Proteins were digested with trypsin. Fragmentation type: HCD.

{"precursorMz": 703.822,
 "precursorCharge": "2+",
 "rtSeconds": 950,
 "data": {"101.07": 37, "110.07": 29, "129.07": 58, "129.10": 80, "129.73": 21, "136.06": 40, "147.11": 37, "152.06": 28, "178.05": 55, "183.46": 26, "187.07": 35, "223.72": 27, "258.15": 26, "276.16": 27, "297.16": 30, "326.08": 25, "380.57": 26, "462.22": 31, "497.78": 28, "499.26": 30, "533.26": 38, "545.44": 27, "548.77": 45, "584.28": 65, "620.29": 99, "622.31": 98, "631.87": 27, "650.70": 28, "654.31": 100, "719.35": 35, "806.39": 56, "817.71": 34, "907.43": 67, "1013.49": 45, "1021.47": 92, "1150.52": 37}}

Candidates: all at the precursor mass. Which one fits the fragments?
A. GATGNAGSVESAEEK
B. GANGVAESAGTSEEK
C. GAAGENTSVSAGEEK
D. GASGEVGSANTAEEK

C, i.e. GAAGENTSVSAGEEK. b and y ions with a match: 3 for A, 3 for B, 11 for C and 3 for D.

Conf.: confident
Annotated peaks: 620.29: y6, 1021.47: y10, 129.10: y1-H2O, 907.43: y9, 129.07: b2, 806.39: y8, 533.26: y5, 101.07: a2, 1150.52: y11, 147.11: y1, 719.35: y7, 187.07: internal-GE, 462.22: y4, 276.16: y2, 258.15: y2-H2O